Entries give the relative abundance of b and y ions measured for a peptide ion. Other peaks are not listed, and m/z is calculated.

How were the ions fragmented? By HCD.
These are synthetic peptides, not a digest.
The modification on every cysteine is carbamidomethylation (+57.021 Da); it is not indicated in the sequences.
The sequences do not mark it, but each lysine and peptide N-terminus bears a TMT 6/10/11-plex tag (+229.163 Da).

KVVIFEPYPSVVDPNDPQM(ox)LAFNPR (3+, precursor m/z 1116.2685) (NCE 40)
175.12	11	y1
272.17	35	y2
294.22	11	b1++
343.75	33	b2++
386.21	13	y3
393.29	100	b3++
449.83	83	b4++
523.36	48	b5++
533.28	15	y4
545.28	4	y9++
587.43	67	b1
587.88	78	b6++
604.32	20	y5
636.41	56	b7++
686.50	59	b2
717.40	17	y6
717.94	13	b8++
785.56	89	b3
864.44	4	y7
898.65	65	b4
992.50	4	y8
1045.72	37	b5
1089.55	22	y9
1174.76	52	b6
1271.81	6	b7
1281.62	4	y22++
1415.67	7	y12
1434.88	7	b8

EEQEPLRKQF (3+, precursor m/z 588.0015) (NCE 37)
166.09	5	y1
359.21	16	b1
488.26	32	b2
509.32	98	y6++
556.30	8	b7++
573.85	5	y7++
616.31	45	b3
637.87	21	y8++
651.40	24	y3
702.40	27	y9++
745.36	100	b4
955.49	4	b6
1111.59	4	b7

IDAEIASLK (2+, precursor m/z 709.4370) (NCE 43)
343.25	41	b1
376.28	71	y1
458.28	100	b2
489.36	23	y2
529.32	27	b3
576.39	32	y3
647.43	28	y4
658.36	80	b4
760.51	12	y5
771.45	28	b5
842.48	20	b6
889.56	5	y6
929.51	13	b7
960.59	11	y7
1042.60	2	b8
1075.62	9	y8

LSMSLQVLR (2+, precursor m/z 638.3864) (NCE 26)
175.12	100	y1
288.20	7	y2
343.25	65	b1
387.27	6	y3
430.29	20	b2
515.33	5	y4
561.33	17	b3
628.41	7	y5
648.36	36	b4

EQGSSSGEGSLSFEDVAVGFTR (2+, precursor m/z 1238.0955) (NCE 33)
175.12	20	y1
359.21	50	b1
480.26	30	y4
487.27	30	b2
544.29	10	b3
579.32	10	y5
631.32	20	b4
650.36	20	y6
718.36	10	b5
749.43	100	y7
805.39	20	b6
864.46	20	y8
991.45	40	b8
1135.51	10	b10
1227.60	10	y11
1248.59	10	b11
1484.74	20	y14
1726.76	10	b15

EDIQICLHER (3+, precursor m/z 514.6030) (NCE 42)
175.12	26	y1
221.11	9	y3++
277.66	2	y4++
304.16	12	y2
357.67	3	y5++
359.21	11	b1
441.22	19	y3
474.24	100	b2
554.30	13	y4
587.32	26	b3
714.34	18	y5
715.38	18	b4
827.42	6	y6

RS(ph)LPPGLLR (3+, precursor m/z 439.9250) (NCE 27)
175.12	14	y1
193.64	13	b1++
277.14	100	b2++
278.18	9	y5++
288.20	1	y2
326.71	86	y6++
333.68	25	b3++
382.21	11	b4++
383.25	2	y7++
386.27	7	b1
458.31	8	y4
459.24	2	b6++
515.79	11	b7++
555.36	41	y5
572.33	6	b8++
652.41	100	y6
666.35	2	b3
765.50	14	y7

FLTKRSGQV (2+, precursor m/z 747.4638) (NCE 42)
377.24	100	b1
474.82	14	b4++
490.32	45	b2
546.30	18	y5
552.87	14	b5++
591.37	29	b3
624.90	18	b7++
688.92	19	b8++
903.56	11	y6
1004.60	16	y7
1117.69	30	y8

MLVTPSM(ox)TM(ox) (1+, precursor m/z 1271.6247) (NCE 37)
166.05	3	y1
267.10	5	y2
361.21	62	b1
474.29	100	b2
573.36	87	b3
598.22	3	y5
674.41	57	b4
771.46	2	b5
858.50	10	b6

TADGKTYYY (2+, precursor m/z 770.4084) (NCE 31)
182.08	1	y1
331.22	23	b1
345.14	4	y2
402.26	12	b2
466.28	14	b5++
516.81	29	b6++
517.28	100	b3
574.30	5	b4
598.34	61	b7++
679.87	50	b8++
931.56	2	b5
966.51	5	y5
1023.53	56	y6
1032.61	2	b6
1138.56	10	y7
1195.67	1	b7
1209.60	14	y8

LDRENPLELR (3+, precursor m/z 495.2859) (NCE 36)
175.12	47	y1
288.20	42	y2
307.69	13	b3++
314.19	20	y5++
343.25	8	b1
372.22	9	b4++
417.25	21	y3
429.24	42	b5++
458.28	21	b2
477.76	15	b6++
513.79	28	y8++
530.33	20	y4
534.31	33	b7++
571.30	6	y9++
598.83	100	b8++
627.38	51	y5
655.37	20	b9++
741.43	12	y6
743.42	5	b4
857.47	3	b5
870.47	8	y7
1196.65	3	b8